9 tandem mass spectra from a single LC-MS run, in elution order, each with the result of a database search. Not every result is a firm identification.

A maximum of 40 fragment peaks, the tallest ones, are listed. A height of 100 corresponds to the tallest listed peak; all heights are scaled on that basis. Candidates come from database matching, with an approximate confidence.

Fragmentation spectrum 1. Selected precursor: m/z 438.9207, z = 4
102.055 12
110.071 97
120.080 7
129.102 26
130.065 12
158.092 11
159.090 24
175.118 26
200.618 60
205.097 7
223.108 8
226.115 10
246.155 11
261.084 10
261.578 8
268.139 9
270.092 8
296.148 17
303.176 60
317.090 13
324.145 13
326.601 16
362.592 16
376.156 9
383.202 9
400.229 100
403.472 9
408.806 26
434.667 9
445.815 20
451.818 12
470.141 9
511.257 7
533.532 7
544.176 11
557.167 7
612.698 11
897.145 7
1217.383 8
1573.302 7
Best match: HWSC[+57.0215]DENEKEPGAR, carrying a calcium ion in place of two protons (+37.947 Da) at an undetermined site
Estimated confidence: very likely
Other contenders: n/a
Protein: Alpha-2-HS-glycoprotein 1 (ahsg1, A0A1S3KKE9)
Protein's organism: Salmo salar
Observed mass: 1751.654 Da
Fragment matches:
mz,ion
102.055,immonium E
110.071,immonium H
158.092,y1-17
159.090,immonium W
175.118,y1
200.618,y4^2+
246.155,y2
296.148,a2
303.176,y3
324.145,b2
362.592,b5^2+
383.202,y4-17
400.229,y4
408.806,b9^3+
434.667,p-17^4+
451.818,b10^3+
511.257,y5-18
612.698,b9^2+

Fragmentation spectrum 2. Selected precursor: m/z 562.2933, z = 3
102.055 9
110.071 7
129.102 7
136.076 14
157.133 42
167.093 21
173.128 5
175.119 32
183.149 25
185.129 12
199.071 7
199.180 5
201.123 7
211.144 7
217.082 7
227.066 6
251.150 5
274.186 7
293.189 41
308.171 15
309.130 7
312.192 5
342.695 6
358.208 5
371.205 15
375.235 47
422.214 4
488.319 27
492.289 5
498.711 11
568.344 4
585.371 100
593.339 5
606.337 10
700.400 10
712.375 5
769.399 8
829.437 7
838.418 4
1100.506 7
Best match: AILH[+57.0215]NYSEDPITVR
Estimated confidence: likely
Other contenders: [+57.0215]-AILHNYSEDPITVR, long shot
Too few site-determining ions to place the modification firmly.
Observed mass: 1683.858 Da
Fragment matches (top candidate):
mz,ion
102.055,immonium E
110.071,immonium H
136.076,immonium Y
157.133,a2
173.128,internal TV-28
175.119,y1
183.149,internal PI-28
185.129,b2
199.071,internal SE-18
201.123,internal TV
211.144,internal PI
217.082,internal SE
274.186,y2
293.189,y5^2+
308.171,internal LH[+57.0215]
309.130,internal H[+57.0215]N
312.192,internal PIT
358.208,y3-17
375.235,y3
422.214,internal LH[+57.0215]N
488.319,y4
492.289,b4
568.344,y5-17
585.371,y5
606.337,b5
700.400,y6
769.399,b6
829.437,y7
838.418,b7-18
1100.506,b9

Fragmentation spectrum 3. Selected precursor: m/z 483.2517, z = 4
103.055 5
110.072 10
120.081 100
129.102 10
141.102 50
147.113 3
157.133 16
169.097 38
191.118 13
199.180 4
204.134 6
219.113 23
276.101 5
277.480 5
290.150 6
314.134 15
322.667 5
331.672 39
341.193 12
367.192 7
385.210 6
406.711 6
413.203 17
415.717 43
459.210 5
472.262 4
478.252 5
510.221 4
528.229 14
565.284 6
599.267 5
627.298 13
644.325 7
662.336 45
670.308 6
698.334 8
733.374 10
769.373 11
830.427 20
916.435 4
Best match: VPTDVDAAFAIPAPSHHGK
Estimated confidence: likely
Other contenders: n/a
Observed mass: 1928.978 Da
Fragment matches:
mz,ion
110.072,immonium H
120.081,immonium F
129.102,y1-18
141.102,internal PA-28
147.113,y1
169.097,internal PA
191.118,internal AF-28
204.134,y2
219.113,internal AF
277.480,y8^3+
290.150,internal AAF
314.134,internal PTD
322.667,y6-18^2+
331.672,y6^2+
341.193,y3
367.192,y7^2+
385.210,a4
406.711,y8-18^2+
413.203,b4
415.717,y8^2+
459.210,internal PSHH
472.262,y9^2+
478.252,y4
528.229,internal PTDVD
565.284,y5
599.267,internal PTDVDA
627.298,b6
644.325,y6-18
662.336,y6
698.334,b7
733.374,y7
769.373,b8
830.427,y8
916.435,b9

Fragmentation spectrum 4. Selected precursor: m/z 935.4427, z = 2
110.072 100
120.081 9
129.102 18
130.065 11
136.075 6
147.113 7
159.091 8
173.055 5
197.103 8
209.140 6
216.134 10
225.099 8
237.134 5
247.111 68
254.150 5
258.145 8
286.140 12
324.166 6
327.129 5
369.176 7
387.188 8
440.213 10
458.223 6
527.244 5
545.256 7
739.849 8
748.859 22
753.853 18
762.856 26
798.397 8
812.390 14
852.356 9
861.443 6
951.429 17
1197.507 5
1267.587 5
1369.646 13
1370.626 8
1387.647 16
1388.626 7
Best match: DGITASKPEGTGWSHVPM
Estimated confidence: very likely
Other contenders: n/a
Elemental formula: C81H124N22O27S
Backbone bonds with an ion: 8 of 17
Protein: Fish-egg lectin isoform X1 (fel, A0ABM3F1X3)
Protein's organism: Salmo salar
Observed mass: 1868.871 Da
Termini: one end was not made by the enzyme
Residues whose order the peaks leave open: D1-G2, K7-S14, P17-M18
Fragment matches:
mz,ion
110.072,immonium H
159.091,immonium W
173.055,b2
197.103,internal SH-28
209.140,internal HV-28
216.134,internal SK
225.099,internal SH
237.134,internal HV
247.111,y2
258.145,a3
286.140,b3
324.166,internal SHV
369.176,b4-18
387.188,b4
440.213,b5-18
458.223,b5
527.244,b6-18
545.256,b6
753.853,b15-18^2+
762.856,b15^2+
812.390,b16^2+
1369.646,b14-18
1370.626,b14-17
1387.647,b14

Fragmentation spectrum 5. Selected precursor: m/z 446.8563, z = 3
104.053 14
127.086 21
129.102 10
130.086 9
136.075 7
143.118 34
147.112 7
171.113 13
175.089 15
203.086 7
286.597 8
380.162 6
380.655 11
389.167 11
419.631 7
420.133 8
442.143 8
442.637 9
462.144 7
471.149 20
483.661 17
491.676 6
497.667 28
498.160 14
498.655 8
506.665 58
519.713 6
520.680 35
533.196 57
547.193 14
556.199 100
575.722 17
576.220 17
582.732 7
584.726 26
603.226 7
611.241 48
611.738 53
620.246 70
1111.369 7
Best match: unknown
Observed mass: 1337.547 Da

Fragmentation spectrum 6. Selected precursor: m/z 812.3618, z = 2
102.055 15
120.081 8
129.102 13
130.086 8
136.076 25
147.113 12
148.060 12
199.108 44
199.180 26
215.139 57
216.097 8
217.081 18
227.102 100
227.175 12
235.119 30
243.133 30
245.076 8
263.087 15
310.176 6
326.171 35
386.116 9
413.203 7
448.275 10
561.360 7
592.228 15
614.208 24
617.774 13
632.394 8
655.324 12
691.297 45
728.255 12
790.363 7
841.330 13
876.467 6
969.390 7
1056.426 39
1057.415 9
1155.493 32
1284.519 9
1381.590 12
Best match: LEPEVSQLNPMTDE plus a sodium ion in place of a proton (+21.982 Da), site not determined
Estimated confidence: very likely
Other contenders: n/a
Protein: Lectin (LOC106597314, A0A1S3QVR5)
Protein's organism: Salmo salar
Observed mass: 1622.709 Da
Fragment matches:
mz,ion
102.055,immonium E
148.060,y1
215.139,a2
243.133,b2
326.171,internal PEV
386.116,y3
413.203,internal PEVS
614.208,y5
655.324,b6
728.255,y6
841.330,y7
969.390,y8
1056.426,y9
1155.493,y10
1381.590,y12

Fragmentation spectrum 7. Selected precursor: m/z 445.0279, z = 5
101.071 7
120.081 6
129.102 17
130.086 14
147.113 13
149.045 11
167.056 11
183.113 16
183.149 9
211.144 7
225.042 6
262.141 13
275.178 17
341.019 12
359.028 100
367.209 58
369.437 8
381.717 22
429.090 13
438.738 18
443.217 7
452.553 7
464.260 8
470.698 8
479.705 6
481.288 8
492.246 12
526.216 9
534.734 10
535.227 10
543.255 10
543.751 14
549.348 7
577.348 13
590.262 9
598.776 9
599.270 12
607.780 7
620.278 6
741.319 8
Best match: QVRPIADNLQAQFMPLVDK and a calcium ion in place of two protons (+37.947 Da), position not fixed by the fragments
Estimated confidence: toss-up
Other contenders: n/a
Observed mass: 2220.103 Da
Fragment matches:
mz,ion
101.071,a1
120.081,immonium F
129.102,y1-18
130.086,y1-17
147.113,y1
367.209,b3-17
381.717,b7-18^2+
438.738,b8-18^2+
464.260,b4-17
481.288,b4
543.751,y9^2+
577.348,b5-17
598.776,y10-18^2+
599.270,y10-17^2+
607.780,y10^2+

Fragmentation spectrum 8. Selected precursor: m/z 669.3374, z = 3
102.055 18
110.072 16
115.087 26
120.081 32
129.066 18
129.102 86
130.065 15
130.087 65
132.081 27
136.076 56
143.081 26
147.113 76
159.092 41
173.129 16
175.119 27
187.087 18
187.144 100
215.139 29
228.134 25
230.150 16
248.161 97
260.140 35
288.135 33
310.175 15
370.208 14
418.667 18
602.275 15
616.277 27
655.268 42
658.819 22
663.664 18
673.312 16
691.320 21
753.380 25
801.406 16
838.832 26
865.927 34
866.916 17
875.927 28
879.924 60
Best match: AAINMPAELGPQIITAETK plus a potassium ion in place of a proton (+37.956 Da), site not determined
Estimated confidence: toss-up
Other contenders: n/a
Observed mass: 2004.990 Da
Fragment matches:
mz,ion
102.055,immonium E
115.087,a2
129.102,y1-18
130.087,y1-17
143.081,b2
147.113,y1
230.150,y2-18
248.161,y2
370.208,b4
663.664,p-17^3+
753.380,y14^2+
866.916,y16-18^2+
875.927,y16^2+

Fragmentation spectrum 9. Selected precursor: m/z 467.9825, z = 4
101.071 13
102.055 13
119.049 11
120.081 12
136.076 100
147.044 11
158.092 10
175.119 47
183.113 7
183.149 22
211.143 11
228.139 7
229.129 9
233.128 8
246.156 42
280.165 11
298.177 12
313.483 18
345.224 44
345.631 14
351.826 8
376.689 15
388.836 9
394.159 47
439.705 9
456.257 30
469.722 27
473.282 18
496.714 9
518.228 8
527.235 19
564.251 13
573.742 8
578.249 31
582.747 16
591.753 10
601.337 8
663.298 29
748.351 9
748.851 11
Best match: none found
Observed mass: 1867.901 Da

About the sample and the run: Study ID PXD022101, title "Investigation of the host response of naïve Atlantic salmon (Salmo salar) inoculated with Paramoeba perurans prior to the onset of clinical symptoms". The sample is from Salmo salar. Serum diluted in Tris/SDS buffer, reduced with DTT, FASP clean-up, iodoacetamide alkylation, trypsin digestion, C18 StageTip desalting; 60 min C18 nanoLC gradient, Q Exactive data-dependent top-12 HCD, label-free. Conditions of this sample: material: blood serum. Proteins were cut into peptides with trypsin. Spectra were recorded on Q Exactive using HCD fragmentation.